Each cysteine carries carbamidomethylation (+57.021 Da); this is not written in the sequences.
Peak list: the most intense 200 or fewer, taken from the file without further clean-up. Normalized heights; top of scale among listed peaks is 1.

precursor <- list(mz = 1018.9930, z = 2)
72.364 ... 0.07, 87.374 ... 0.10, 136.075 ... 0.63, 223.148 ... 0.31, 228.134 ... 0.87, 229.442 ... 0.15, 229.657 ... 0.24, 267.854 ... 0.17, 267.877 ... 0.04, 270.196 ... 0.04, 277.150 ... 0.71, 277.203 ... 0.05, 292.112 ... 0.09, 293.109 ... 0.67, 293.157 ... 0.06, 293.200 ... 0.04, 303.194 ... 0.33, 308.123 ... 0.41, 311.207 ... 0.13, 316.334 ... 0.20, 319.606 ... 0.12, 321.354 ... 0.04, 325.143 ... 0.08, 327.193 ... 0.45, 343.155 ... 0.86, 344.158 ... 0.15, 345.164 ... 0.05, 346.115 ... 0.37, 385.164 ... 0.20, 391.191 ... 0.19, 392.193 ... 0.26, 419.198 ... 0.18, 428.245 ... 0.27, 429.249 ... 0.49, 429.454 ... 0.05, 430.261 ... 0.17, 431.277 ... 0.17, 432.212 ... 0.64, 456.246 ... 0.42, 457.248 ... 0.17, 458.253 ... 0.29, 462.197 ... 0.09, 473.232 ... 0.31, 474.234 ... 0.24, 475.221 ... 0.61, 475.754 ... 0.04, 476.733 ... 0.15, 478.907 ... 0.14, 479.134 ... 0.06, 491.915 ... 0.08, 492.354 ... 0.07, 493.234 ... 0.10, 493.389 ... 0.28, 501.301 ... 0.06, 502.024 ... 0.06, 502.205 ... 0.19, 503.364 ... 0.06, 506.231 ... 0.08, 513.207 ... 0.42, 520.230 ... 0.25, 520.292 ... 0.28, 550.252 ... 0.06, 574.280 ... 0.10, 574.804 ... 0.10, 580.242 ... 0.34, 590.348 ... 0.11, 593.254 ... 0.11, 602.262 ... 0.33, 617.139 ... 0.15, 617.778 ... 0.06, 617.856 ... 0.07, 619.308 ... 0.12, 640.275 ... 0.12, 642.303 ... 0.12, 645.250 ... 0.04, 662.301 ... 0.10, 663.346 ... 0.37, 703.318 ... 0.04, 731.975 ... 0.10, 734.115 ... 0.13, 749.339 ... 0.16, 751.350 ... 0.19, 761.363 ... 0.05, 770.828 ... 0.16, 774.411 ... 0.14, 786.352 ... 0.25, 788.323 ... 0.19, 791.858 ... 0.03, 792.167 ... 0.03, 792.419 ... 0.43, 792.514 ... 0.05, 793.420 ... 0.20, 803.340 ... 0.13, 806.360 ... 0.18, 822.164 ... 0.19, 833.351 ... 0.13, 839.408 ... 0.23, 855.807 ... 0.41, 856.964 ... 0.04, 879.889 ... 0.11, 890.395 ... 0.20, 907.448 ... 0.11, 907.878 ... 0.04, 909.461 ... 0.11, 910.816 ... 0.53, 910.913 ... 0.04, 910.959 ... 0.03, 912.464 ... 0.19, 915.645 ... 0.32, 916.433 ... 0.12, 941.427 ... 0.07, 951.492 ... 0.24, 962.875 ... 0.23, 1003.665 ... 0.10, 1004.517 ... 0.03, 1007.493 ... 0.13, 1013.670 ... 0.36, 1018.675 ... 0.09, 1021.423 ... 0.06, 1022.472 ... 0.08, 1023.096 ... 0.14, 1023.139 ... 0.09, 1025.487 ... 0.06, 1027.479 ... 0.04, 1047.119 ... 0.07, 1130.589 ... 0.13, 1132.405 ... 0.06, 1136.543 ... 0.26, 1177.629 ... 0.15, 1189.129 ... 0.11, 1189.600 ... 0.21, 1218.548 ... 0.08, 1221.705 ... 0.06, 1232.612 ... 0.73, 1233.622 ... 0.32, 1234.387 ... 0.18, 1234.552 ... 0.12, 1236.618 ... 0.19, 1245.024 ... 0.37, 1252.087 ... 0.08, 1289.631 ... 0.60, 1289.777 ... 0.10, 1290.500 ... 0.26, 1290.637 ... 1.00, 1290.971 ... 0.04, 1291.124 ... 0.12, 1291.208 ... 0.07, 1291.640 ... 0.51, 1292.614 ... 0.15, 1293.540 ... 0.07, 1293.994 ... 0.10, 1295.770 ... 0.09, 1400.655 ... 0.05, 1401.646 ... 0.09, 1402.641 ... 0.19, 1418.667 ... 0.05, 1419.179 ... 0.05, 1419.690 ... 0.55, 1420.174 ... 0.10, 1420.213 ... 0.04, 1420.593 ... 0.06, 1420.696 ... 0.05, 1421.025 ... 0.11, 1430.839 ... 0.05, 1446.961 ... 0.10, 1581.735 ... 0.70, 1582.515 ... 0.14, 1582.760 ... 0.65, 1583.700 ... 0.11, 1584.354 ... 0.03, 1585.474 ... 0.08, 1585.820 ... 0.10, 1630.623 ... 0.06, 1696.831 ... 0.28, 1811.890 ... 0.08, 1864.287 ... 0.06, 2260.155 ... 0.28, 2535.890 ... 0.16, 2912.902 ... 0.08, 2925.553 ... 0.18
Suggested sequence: VENLYEGPLDDQYAAAIR (0.90)
Molecular formula: C90H137N23O31; Error: -6.7 ppm; Intensity explained: 22%; Backbone bonds with an ion: 10 of 17; Precursor neutral mass: 2035.971 Da
Peak labels: 430.26: y4, 501.30: y5, 792.42: y7, 907.45: y8, 1022.47: y9, 1232.61: y11, 1289.63: y12, 1418.67: y13, 1581.74: y14, 343.16: b3, 456.25: b4, 619.31: b5, 1400.66: y13-H2O, 1401.65: y13-NH3, 839.41: y15-NH3 2+, 325.14: b3-H2O, 602.26: b5-NH3, 788.32: b7-NH3, 428.25: a4, 136.08: Imm-Y, 344.16: b3 isotope, 345.16: b3 2nd isotope, 457.25: b4 isotope, 793.42: y7 isotope, 1233.62: y11 isotope, 1582.76: y14 isotope

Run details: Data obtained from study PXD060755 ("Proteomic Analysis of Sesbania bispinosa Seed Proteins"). Seeds ground, Tris-HCl extraction, ammonium sulfate precipitation (30/60/90%), SDS-PAGE, in-gel carbamidomethylation and trypsin digestion; nano-LC chip C8 reversed phase, positive mode DDA on Agilent 6540 Q-TOF. Sample conditions: organism: Sesbania bispinosa; material: seed; extract: Tris-HCl buffer extract, ammonium sulfate precipitated, SDS-PAGE in-gel tryptic digest. Proteins were subjected to digestion with trypsin. Measurements were performed with 6540 Q-TOF LC/MS as the instrument.